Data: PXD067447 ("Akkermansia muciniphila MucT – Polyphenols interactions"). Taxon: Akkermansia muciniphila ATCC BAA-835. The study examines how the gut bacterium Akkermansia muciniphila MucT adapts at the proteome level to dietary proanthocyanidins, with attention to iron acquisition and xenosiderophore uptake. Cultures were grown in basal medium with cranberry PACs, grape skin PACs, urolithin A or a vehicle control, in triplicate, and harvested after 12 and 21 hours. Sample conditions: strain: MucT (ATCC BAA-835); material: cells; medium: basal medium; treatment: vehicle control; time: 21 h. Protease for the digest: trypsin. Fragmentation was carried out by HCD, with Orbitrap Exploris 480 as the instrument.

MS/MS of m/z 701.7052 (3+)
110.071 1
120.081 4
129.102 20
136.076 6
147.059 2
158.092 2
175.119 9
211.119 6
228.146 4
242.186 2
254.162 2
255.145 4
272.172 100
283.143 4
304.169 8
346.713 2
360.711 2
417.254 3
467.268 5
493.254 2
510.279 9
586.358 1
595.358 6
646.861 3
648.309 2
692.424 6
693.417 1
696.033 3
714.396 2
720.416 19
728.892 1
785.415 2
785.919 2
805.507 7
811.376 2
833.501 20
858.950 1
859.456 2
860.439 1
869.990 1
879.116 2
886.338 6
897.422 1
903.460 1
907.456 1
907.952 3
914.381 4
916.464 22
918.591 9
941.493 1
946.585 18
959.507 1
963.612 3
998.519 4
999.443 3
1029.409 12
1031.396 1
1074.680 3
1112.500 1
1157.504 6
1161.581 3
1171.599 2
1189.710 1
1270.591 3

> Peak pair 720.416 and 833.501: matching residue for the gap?
That is a gap of 113.085, so it matches leucine or isoleucine (L/I) (residue mass 113.084).

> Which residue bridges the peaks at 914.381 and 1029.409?
The gap is 115.028, which matches aspartate (D), residue mass 115.027.

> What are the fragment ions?
| m/z | ion |
|---|---|
| 175.119 | y1 |
| 272.172 | y2 |
| 648.309 | y5 |
| 811.376 | y6 |
| 914.381 | y7 |
| 1029.409 | y8 |
| 1157.504 | y9 |
| 1270.591 | y10 |
| 228.146 | b2 |
| 510.279 | b6 |
| 304.169 | b7 2+ |
| 720.416 | b8 |
| 360.711 | b8 2+ |
| 833.501 | b9 |
| 417.254 | b9 2+ |
| 946.585 | b10 |
| 1074.680 | b11 |
| 1189.710 | b12 |
| 595.358 | b12 2+ |
| 646.861 | b13 2+ |
| 785.415 | b15 2+ |
| 858.950 | b16 2+ |
| 916.464 | b17 2+ |
| 158.092 | y1-NH3 |
| 254.162 | y2-H2O |
| 255.145 | y2-NH3 |
| 211.119 | b2-NH3 |
| 493.254 | b6-NH3 |
| 586.358 | b12-H2O 2+ |
| 907.456 | b17-H2O 2+ |
| 907.952 | b17-NH3 2+ |
| 692.424 | a8 |
| 805.507 | a9 |
| 918.591 | a10 |
| 242.186 | int LK |
| 120.081 | Imm-F |
| 136.076 | Imm-Y |
| 785.919 | b15 2+ 13C |
| 859.456 | b16 2+ 13C |

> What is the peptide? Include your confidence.
ARPGGAPILLKDCYNFDPR
Chance of being right: 90%

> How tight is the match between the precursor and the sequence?
Calc. m/z 701.6983, error +9.8 ppm.